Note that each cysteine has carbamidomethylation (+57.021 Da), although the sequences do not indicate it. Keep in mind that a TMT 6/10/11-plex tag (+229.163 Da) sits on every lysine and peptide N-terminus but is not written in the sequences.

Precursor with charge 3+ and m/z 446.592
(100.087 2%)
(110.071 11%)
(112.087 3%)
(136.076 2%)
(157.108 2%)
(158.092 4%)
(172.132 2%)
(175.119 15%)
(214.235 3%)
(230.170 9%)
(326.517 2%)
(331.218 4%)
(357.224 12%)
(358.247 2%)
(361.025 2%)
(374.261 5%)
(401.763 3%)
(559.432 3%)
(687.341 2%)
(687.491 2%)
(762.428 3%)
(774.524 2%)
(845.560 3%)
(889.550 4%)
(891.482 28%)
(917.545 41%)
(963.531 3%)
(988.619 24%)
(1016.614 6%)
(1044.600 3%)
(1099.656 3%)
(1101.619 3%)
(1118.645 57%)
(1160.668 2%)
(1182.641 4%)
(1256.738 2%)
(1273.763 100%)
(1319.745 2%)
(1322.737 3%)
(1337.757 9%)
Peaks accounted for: R-NH3 immonium at 112.087, y1-H2O at 157.108, y1-NH3 at 158.092, y1 at 175.119, intact tag at 230.170, y3-CH4SO at 357.224, b2++ at 358.247, b3++ at 401.763, a1 at 559.432, y6-CH4SO at 687.341, a2 at 687.491, a3 at 774.524, a4 at 889.550, b4 at 917.545, a5 at 988.619, b5 at 1016.614, b6-CH4SO at 1099.656, prec at 1337.757
Candidate peptides:
* KQSDVM[Oxidation]R - 99%
Mods: oxidation on M6; Intensity explained: 37%; Cleavages seen: 5 of 6; From protein: Large ribosomal subunit protein eL15 (RPL15, P61313); Organism: Homo sapiens; Precursor neutral mass: 1336.754 Da

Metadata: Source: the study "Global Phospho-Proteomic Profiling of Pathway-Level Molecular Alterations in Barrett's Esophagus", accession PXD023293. Source species: Homo sapiens. Conditions of this sample: material: esophageal biopsy; multiplexed: Barrett's esophagus, paired adjacent normal and non-Barrett's control biopsies. Digestion enzyme: trypsin. Mass spectrometer: Q Exactive HF-X. Fragment m/z values are singly charged equivalents where a charge could be assigned, and as recorded otherwise.